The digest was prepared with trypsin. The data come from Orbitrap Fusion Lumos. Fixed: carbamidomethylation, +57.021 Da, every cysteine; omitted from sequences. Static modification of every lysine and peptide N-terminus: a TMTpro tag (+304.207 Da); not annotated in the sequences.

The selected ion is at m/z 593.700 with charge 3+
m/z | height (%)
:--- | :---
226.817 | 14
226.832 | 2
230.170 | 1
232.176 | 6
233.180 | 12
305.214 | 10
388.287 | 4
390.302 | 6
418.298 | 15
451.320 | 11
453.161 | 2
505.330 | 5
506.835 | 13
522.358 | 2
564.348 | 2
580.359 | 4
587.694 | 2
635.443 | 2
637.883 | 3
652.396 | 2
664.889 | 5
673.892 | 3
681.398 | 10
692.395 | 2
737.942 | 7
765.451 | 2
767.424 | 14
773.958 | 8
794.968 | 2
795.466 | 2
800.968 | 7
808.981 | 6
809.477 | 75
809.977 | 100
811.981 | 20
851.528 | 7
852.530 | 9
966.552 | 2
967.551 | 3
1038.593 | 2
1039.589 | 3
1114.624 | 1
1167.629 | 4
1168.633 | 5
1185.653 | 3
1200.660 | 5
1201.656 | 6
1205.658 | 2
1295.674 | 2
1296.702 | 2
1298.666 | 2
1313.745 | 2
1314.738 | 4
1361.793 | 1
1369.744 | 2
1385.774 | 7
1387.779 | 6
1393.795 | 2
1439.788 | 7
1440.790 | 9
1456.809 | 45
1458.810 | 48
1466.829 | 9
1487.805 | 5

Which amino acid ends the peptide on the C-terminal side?
Lysine [K].

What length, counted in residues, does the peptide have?
It has 7 residues.

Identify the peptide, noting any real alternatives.
LSFDKEK, almost certain, 99%

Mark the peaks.
305.214 [intact tag], 390.302 [a1], 418.298 [b1], 451.320 [y1], 505.330 [b2], 506.835 [y3^2], 564.348 [y4^2], 580.359 [y2], 587.694 [precursor-H2O^3], 637.883 [y5^2], 652.396 [b3], 664.889 [b6^2], 681.398 [y6^2], 767.424 [b4], 1361.793 [y6]

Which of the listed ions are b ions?
b1, b2, b3, b4 and b6.

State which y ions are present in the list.
y1, y2, y3, y4, y5 and y6.

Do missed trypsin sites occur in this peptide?
Missed after K5; count 1.

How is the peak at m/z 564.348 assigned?
You are looking at y4^2 at m/z 564.348, which corresponds to the last 4 residues (DKEK), charge 2+.